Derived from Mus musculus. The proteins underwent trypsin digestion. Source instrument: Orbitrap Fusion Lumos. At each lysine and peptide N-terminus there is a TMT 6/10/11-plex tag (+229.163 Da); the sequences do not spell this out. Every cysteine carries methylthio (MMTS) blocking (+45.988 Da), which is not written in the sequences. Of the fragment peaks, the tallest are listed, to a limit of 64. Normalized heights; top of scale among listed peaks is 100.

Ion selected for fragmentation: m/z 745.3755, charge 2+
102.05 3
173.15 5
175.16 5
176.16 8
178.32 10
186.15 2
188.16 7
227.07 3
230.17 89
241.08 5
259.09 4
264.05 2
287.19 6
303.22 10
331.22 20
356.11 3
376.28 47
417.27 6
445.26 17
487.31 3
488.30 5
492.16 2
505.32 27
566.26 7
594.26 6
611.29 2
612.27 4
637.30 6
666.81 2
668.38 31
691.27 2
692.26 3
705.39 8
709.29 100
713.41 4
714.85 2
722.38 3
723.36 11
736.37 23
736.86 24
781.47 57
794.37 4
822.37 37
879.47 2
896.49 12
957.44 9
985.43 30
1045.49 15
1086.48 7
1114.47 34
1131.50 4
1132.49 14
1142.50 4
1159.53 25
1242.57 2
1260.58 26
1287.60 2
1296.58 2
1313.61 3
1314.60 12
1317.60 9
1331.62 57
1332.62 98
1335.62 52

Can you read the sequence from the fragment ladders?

The precursor has m/z 745.3755 and charge 2+, which gives a neutral mass of 1488.736 Da.

y-ion ladder, read starting at the C-terminus, from H2O plus a proton (19.018):
y1 376.28: +357.26 = K(+229.16)
y2 505.32: +129.04 = E
y3 668.38: +163.06 = Y
y4 781.47: +113.09 = L/I
y5 896.49: +115.02 = D
y6 1045.49: +149.00 = C(+45.99)
y7 1159.53: +114.04 = N
How far from the last y ion to MH+? 330.21 = T with the terminal +229.16

b series, read from the N-terminus, beginning at a proton (1.007):
b1 331.22: +330.21 = T with the terminal +229.16
b2 445.26: +114.04 = N
b3 594.26: +149.00 = C(+45.99)
b4 709.29: +115.03 = D
b5 822.37: +113.08 = L/I
b6 985.43: +163.06 = Y
b7 1114.47: +129.04 = E
Spacing between the final b ion and MH+ minus water: 357.26 = K(+229.16)

The sequence assigned to this spectrum is TNCDLYEK, and its computed mass is 1488.736 Da. The masses do not tell L from I, so that choice is not read from the ladders.

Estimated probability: 0.99
What each peak is: 102.05 (immonium E) | 230.17 (tag ion) | 264.05 (NC internal) | 303.22 (a1) | 331.22 (b1) | 376.28 (y1) | 417.27 (a2) | 445.26 (b2) | 487.31 (y2-H2O) | 492.16 (NCDL internal) | 505.32 (y2) | 566.26 (a3) | 594.26 (b3) | 668.38 (y3) | 691.27 (b4-H2O) | 692.26 (b4-NH3) | 709.29 (b4) | 736.37 (precursor-H2O++) | 736.86 (precursor-NH3++) | 781.47 (y4) | 794.37 (a5) | 822.37 (b5) | 879.47 (y5-NH3) | 896.49 (y5) | 957.44 (a6) | 985.43 (b6) | 1045.49 (y6) | 1086.48 (a7) | 1114.47 (b7) | 1142.50 (y7-NH3) | 1159.53 (y7)